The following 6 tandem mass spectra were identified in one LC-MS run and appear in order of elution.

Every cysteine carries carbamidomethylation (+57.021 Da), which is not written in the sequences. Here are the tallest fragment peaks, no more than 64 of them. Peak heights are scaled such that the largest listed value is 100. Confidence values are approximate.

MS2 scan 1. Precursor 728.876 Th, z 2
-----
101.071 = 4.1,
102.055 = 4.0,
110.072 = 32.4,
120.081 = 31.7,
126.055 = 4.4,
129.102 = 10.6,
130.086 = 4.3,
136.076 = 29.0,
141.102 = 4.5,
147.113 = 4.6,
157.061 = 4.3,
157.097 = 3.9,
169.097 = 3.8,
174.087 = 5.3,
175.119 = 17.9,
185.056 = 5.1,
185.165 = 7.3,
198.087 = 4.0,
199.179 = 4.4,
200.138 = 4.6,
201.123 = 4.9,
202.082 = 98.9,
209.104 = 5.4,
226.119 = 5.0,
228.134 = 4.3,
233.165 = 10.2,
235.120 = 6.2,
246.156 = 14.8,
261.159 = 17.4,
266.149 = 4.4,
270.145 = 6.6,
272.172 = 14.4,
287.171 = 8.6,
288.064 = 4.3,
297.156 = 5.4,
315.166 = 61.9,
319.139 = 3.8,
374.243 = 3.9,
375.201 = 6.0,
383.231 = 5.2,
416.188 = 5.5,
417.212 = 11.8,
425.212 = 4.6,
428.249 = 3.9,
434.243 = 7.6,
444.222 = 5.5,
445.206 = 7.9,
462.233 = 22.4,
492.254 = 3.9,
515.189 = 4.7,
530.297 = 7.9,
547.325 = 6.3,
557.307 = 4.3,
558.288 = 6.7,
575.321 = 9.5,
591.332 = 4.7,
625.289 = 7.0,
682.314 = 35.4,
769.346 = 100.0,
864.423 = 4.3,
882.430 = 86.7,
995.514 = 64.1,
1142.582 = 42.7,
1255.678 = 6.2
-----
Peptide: SNLFLISGYSEAR
Chance of being right: 0.99
Matched intensity: 79%; Bonds covered: 11 of 12; Order not fixed by the main ion series: S1-N2
Annotated peaks: {"102.055": "Imm-E", "120.081": "Imm-F", "136.076": "Imm-Y", "174.087": "a2", "175.119": "y1", "185.056": "b2-NH3", "200.138": "internal-NL-CO", "201.123": "internal-IS", "202.082": "b2", "228.134": "internal-NL", "233.165": "internal-LF-CO", "246.156": "y2", "261.159": "internal-LF", "287.171": "a3", "297.156": "b3-H2O", "315.166": "b3", "374.243": "internal-LFL", "375.201": "y3", "434.243": "a4", "444.222": "b4-H2O", "445.206": "b4-NH3", "462.233": "b4", "547.325": "a5", "557.307": "b5-H2O", "558.288": "b5-NH3", "575.321": "b5", "625.289": "y5", "682.314": "y6", "769.346": "y7", "864.423": "y8-H2O", "882.430": "y8", "995.514": "b9", "1142.582": "y10"}

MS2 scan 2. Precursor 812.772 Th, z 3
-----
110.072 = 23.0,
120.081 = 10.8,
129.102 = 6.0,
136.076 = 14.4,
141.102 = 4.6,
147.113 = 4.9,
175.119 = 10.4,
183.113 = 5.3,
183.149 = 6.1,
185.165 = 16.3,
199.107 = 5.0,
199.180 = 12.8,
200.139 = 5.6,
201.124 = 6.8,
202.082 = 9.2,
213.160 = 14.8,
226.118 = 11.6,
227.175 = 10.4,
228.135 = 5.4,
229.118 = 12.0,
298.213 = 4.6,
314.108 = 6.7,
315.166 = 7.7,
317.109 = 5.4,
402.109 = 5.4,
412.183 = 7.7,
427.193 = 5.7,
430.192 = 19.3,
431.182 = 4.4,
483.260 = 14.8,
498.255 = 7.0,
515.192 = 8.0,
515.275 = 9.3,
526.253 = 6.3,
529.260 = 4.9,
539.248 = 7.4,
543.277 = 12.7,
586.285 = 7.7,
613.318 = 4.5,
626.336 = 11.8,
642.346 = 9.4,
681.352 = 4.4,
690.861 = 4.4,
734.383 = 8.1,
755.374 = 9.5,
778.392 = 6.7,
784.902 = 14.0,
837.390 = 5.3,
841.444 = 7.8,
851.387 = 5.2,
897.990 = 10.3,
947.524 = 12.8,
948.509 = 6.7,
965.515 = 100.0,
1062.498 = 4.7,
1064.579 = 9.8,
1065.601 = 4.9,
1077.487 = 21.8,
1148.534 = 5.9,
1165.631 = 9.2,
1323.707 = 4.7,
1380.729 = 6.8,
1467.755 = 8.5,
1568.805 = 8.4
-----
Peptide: LDSNIVLITSGGTTVPLEHNTVR
Chance of being right: 0.99
Matched intensity: 67%; Bonds covered: 15 of 22; Order not fixed by the main ion series: L1-D2, S3-N4, G12-T13, P16-L17, H19-V22
Annotated peaks: {"110.072": "Imm-H", "175.119": "y1", "185.165": "internal-IV-CO", "199.180": "internal-LI-CO", "200.139": "internal-NI-CO", "201.124": "a2", "202.082": "internal-SN", "213.160": "internal-IV", "227.175": "internal-LI", "228.135": "internal-NI", "229.118": "b2", "315.166": "internal-SNI", "317.109": "internal-DSN", "412.183": "b4-H2O", "430.192": "b4", "483.260": "y8++", "526.253": "b5-NH3", "543.277": "b5", "626.336": "y5", "642.346": "b6", "690.861": "y13++", "734.383": "y14++", "755.374": "y6", "784.902": "y15++", "841.444": "y16++", "897.990": "y17++", "947.524": "y18++", "965.515": "y8", "1064.579": "y9", "1165.631": "y10", "1323.707": "y12", "1380.729": "y13", "1467.755": "y14", "1568.805": "y15"}

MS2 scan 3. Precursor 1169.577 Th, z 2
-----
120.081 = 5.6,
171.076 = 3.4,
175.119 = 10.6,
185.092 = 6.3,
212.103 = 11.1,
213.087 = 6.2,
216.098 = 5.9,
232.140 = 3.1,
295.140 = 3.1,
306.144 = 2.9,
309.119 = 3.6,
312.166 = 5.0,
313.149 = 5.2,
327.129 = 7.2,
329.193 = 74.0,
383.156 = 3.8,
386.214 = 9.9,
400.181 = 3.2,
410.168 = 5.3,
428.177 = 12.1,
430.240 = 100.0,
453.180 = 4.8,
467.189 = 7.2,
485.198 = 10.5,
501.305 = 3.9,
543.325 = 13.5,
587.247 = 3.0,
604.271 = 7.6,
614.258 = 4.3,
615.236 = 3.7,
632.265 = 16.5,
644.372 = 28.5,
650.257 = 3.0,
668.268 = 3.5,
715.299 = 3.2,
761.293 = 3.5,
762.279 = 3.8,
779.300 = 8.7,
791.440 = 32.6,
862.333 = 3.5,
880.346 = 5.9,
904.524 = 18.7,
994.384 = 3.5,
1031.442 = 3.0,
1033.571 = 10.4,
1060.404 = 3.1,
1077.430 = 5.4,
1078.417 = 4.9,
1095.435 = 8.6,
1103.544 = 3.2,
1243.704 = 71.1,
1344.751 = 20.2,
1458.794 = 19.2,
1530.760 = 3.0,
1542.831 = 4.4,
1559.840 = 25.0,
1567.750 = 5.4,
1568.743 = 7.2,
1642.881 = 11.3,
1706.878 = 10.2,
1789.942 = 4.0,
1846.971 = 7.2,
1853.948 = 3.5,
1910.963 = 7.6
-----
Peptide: DPNTGFM[Oxidation]TNTPLEIFTITPGR
Chance of being right: 0.99
Matched intensity: 93%; Bonds covered: 18 of 20; Order not fixed by the main ion series: D1-P2, P11-L12
Annotated peaks: {"120.081": "Imm-F", "175.119": "y1", "185.092": "a2", "212.103": "internal-PN", "213.087": "b2", "216.098": "internal-NT", "232.140": "y2", "295.140": "internal-PNT-H2O", "306.144": "internal-TGF", "309.119": "b3-H2O", "312.166": "y3-NH3", "313.149": "internal-PNT", "327.129": "b3", "329.193": "y3", "400.181": "a4", "410.168": "b4-H2O", "428.177": "b4", "430.240": "y4", "453.180": "internal-TGFM[Oxidation]", "467.189": "b5-H2O", "485.198": "b5", "543.325": "y5", "604.271": "a6", "614.258": "b6-H2O", "615.236": "b6-NH3", "632.265": "b6", "644.372": "y6", "715.299": "b7-CH4SO", "761.293": "b7-H2O", "762.279": "b7-NH3", "779.300": "b7", "791.440": "y7", "862.333": "b8-H2O", "880.346": "b8", "904.524": "y8", "994.384": "b9", "1031.442": "b10-CH4SO", "1033.571": "y9", "1077.430": "b10-H2O", "1078.417": "b10-NH3", "1095.435": "b10", "1103.544": "y20-NH3++", "1243.704": "y11", "1344.751": "y12", "1458.794": "y13", "1559.840": "y14", "1642.881": "y15-CH4SO", "1706.878": "y15", "1789.942": "y16-CH4SO", "1846.971": "y17-CH4SO", "1853.948": "y16", "1910.963": "y17"}

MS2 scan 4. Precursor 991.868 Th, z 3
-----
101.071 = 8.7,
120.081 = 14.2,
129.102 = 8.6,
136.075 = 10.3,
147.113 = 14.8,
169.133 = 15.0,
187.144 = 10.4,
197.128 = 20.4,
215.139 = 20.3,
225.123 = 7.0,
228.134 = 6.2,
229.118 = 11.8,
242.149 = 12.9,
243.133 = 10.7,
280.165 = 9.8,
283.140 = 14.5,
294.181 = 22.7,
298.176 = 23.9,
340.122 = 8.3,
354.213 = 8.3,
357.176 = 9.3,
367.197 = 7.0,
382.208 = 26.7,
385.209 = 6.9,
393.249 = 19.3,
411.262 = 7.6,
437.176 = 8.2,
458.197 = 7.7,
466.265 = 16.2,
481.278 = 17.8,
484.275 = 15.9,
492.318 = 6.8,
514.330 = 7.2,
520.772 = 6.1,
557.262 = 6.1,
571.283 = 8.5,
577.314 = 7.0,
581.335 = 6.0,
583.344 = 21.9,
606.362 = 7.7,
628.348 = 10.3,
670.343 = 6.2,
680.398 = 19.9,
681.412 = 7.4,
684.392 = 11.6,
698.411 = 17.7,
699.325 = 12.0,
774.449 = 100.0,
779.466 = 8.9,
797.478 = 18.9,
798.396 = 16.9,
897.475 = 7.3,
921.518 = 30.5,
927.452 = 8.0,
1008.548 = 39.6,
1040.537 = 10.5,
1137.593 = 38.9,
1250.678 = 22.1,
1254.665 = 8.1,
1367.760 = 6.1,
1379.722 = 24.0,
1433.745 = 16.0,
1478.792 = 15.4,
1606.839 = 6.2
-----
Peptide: ITPVTSVVGSGQQLQVEIESFPANVVFK
Chance of being right: 0.99
Matched intensity: 77%; Bonds covered: 18 of 27; Order not fixed by the main ion series: I1-T2, P3-V4, T5-V7, G9-Q13, P22-A23
Annotated peaks: {"101.071": "Imm-Q", "120.081": "Imm-F", "129.102": "y1-H2O", "147.113": "y1", "187.144": "a2", "197.128": "y3++", "215.139": "b2", "225.123": "internal-EI-H2O", "228.134": "internal-QV", "229.118": "internal-VE", "242.149": "internal-QL", "243.133": "internal-EI", "280.165": "internal-TPV-H2O", "283.140": "internal-PAN", "294.181": "y2", "298.176": "internal-TPV", "357.176": "internal-QVE", "382.208": "internal-PANV", "385.209": "internal-PVTS", "393.249": "y3", "411.262": "b4", "481.278": "internal-PANVV", "484.275": "internal-PVTSV", "492.318": "y4", "581.335": "b6-H2O", "583.344": "internal-PVTSVV", "606.362": "y5", "628.348": "internal-PANVVF", "680.398": "b7-H2O", "698.411": "b7", "774.449": "y7", "779.466": "b8-H2O", "797.478": "b8", "921.518": "y8", "1008.548": "y9", "1137.593": "y10", "1250.678": "y11", "1254.665": "b13", "1367.760": "b14", "1379.722": "y12", "1478.792": "y13", "1606.839": "y14"}

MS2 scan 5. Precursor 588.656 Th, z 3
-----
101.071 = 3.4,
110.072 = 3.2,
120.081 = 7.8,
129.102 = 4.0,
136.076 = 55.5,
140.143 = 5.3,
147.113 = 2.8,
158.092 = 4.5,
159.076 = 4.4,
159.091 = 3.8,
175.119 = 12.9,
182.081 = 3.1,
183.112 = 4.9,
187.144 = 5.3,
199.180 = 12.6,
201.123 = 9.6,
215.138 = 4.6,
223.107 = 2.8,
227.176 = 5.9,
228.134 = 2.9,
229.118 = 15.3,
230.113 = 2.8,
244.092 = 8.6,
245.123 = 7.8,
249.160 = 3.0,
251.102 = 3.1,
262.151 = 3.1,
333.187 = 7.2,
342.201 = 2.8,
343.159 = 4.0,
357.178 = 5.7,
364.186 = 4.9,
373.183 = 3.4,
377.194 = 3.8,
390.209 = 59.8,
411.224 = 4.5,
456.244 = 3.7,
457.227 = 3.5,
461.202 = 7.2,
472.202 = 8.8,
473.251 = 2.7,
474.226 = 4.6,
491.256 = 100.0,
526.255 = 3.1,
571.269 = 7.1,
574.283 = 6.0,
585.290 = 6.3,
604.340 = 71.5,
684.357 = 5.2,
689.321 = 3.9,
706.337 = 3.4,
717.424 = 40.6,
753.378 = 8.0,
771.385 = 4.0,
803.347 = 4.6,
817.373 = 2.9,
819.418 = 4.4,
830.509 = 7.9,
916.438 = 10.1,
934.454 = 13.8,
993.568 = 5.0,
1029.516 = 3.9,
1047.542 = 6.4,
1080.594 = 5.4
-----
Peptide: IDLDQVSYLLITGASR
Chance of being right: 0.99
Matched intensity: 86%; Bonds covered: 14 of 15; Order not fixed by the main ion series: I1-D2
Annotated peaks: {"101.071": "Imm-Q", "136.076": "Imm-Y", "158.092": "y1-NH3", "159.076": "internal-TG", "175.119": "y1", "187.144": "internal-IT-CO", "199.180": "internal-LL-CO", "201.123": "a2", "215.138": "internal-IT", "223.107": "internal-SY-CO", "227.176": "internal-LL", "228.134": "internal-QV", "229.118": "b2", "230.113": "internal-TGA", "244.092": "internal-DQ", "245.123": "y2-NH3", "251.102": "internal-SY", "262.151": "y2", "333.187": "y3", "342.201": "b3", "343.159": "internal-DQV", "357.178": "internal-LDQ", "364.186": "internal-SYL", "373.183": "y4-NH3", "390.209": "y4", "456.244": "internal-LDQV", "457.227": "b4", "472.202": "internal-DLDQ", "473.251": "y5-H2O", "474.226": "y5-NH3", "491.256": "y5", "585.290": "b5", "604.340": "y6", "684.357": "b6", "717.424": "y7", "753.378": "b7-H2O", "771.385": "b7", "830.509": "y8", "916.438": "b8-H2O", "934.454": "b8", "993.568": "y9", "1029.516": "b9-H2O", "1047.542": "b9", "1080.594": "y10"}

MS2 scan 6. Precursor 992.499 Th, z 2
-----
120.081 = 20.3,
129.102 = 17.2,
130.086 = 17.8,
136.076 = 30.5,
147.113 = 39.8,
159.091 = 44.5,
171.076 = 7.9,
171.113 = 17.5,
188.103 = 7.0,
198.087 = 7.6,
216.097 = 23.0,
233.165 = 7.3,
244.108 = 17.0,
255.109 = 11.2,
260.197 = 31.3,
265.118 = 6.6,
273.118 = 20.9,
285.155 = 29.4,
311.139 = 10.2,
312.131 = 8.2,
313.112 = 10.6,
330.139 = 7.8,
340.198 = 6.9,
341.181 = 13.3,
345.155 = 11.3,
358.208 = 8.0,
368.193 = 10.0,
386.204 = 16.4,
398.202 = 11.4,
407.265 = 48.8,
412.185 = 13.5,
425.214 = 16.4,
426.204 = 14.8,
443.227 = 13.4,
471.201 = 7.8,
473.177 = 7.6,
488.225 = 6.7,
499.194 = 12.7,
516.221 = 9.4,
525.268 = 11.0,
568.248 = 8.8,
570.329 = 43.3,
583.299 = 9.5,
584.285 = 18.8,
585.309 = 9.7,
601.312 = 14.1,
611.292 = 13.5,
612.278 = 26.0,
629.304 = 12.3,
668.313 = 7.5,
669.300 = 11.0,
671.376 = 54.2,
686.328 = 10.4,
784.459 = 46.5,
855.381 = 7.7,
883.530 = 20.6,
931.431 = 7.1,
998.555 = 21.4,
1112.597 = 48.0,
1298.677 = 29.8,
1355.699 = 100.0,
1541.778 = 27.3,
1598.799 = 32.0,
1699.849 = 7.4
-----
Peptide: LGNTGWGWNDVLTYFIK
Chance of being right: 0.99
Matched intensity: 86%; Bonds covered: 15 of 16; Order not fixed by the main ion series: L1-G2
Annotated peaks: {"120.081": "Imm-F", "129.102": "y1-H2O", "130.086": "y1-NH3", "136.076": "Imm-Y", "147.113": "y1", "159.091": "Imm-W", "171.113": "b2", "188.103": "internal-NT-CO", "198.087": "internal-NT-H2O", "216.097": "internal-NT", "244.108": "internal-GW", "255.109": "internal-GNT-H2O", "260.197": "y2", "265.118": "internal-TY", "273.118": "internal-GNT", "285.155": "b3", "311.139": "internal-YF", "330.139": "internal-GNTG", "345.155": "internal-TGW", "358.208": "a4", "368.193": "b4-H2O", "386.204": "b4", "407.265": "y3", "412.185": "internal-TYF", "425.214": "b5-H2O", "443.227": "b5", "473.177": "internal-GWND", "525.268": "internal-LTYF", "570.329": "y4", "601.312": "a6", "611.292": "b6-H2O", "612.278": "b6-NH3", "629.304": "b6", "668.313": "b7-H2O", "669.300": "b7-NH3", "671.376": "y5", "686.328": "b7", "784.459": "y6", "855.381": "b8-NH3", "883.530": "y7", "998.555": "y8", "1112.597": "y9", "1298.677": "y10", "1355.699": "y11", "1541.778": "y12", "1598.799": "y13", "1699.849": "y14"}

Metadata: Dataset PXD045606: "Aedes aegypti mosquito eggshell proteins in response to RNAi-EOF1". Species of origin: Aedes aegypti aegypti. Aedes aegypti females were injected with dsRNA against eggshell organizing factor 1 (EOF1) or a firefly luciferase control, then blood fed. Eggshells from mature follicles were isolated and their proteins compared by proteomics to find proteins changed by EOF1 knockdown. Sample details: material: eggshell from mature ovarian follicles; extract: 6 M guanidine hydrochloride extraction, gel band; time: 4 days after blood meal. The enzyme used for digestion was trypsin. Source instrument: Q Exactive Plus.